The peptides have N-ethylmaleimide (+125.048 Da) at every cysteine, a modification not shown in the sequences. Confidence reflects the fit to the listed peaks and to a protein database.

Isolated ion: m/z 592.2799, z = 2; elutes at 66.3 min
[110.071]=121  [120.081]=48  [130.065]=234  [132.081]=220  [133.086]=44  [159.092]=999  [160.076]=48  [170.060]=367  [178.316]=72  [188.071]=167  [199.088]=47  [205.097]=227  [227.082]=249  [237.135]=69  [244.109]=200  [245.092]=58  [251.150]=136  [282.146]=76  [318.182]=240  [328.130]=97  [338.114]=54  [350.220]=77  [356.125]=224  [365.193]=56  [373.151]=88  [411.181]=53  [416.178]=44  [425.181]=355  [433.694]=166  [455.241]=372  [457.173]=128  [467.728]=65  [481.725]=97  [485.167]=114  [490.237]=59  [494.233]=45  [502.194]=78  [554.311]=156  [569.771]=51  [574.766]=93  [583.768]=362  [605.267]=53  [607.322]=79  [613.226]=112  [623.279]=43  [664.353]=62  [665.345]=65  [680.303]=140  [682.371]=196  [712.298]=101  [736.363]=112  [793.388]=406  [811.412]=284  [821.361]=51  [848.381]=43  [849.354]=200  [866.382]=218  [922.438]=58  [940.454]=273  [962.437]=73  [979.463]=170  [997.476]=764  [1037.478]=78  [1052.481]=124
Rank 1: WGEEQVHIW
Reliability: near certain, 99%
PTMs: none; Formula: C56H74N14O15; Error: -0.5 ppm; Share of listed intensity explained: 63%; Cleavage: one end was not made by the enzyme; Order taken from the database: none
Fragment annotation: imm. H = 110.071 | imm. W = 159.092 | y1 = 205.097 | internal VH = 237.135 | b2 = 244.109 | internal HI = 251.150 | y2 = 318.182 | internal VHI = 350.220 | internal QVH = 365.193 | b3 = 373.151 | b7-NH3++ = 425.181 | b7++ = 433.694 | y3 = 455.241 | b8-NH3++ = 481.725 | b8++ = 490.237 | internal EQVH = 494.233 | b4 = 502.194 | y4 = 554.311 | p-NH3++ = 583.768 | b5-NH3 = 613.226 | y5-NH3 = 665.345 | y5 = 682.371 | b6-NH3 = 712.298 | y6 = 811.412 | b7-NH3 = 849.354 | b7 = 866.382 | y7-H2O = 922.438 | y7 = 940.454 | b8-NH3 = 962.437 | b8 = 979.463 | y8 = 997.476

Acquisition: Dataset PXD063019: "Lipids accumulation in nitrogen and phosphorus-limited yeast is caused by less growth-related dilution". The study covers Yarrowia lipolytica and Rhodotorula toruloides. Sample details: strain: IFO0880; material: cells; method: label-free data-dependent acquisition, Orbitrap Fusion Lumos. Digested with trypsin. Frag. method: HCD.